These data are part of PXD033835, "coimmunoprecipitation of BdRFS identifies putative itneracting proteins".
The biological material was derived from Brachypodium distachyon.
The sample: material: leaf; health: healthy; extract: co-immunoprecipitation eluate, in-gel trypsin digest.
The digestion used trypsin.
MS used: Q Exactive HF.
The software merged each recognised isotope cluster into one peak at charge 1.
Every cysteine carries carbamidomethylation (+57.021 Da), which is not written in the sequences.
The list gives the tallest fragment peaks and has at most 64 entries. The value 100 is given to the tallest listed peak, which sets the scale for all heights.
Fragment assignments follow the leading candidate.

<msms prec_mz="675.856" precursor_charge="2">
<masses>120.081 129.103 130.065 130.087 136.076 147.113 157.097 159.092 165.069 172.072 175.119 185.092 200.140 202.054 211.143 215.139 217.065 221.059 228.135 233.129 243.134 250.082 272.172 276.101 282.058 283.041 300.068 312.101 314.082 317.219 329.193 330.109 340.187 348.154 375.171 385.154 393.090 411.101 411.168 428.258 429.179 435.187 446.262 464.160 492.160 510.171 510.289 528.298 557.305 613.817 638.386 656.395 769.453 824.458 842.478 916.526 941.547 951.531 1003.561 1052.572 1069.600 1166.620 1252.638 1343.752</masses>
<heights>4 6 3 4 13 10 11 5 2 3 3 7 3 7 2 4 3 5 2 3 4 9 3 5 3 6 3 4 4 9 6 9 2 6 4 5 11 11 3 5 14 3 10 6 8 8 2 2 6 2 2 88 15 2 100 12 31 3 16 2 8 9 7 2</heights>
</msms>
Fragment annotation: y1 +R = 175.12, y2 +P = 272.17, y3 +G = 329.19, y4 +V = 428.26, y5 +E = 557.31, y7 +LV = 769.45, y8 +F = 916.53, y9 +S = 1003.56, y10 +Y = 1166.62, b2 +SP = 185.09, b3 +Y = 348.15, b4 +S = 435.19, a2 = 157.10, immonium F = 120.08, immonium Y = 136.08
Assignment: SPYSFLVEVGPR (confident)
Modifications: none
Calculated monoisotopic mass: 1349.6980 Da
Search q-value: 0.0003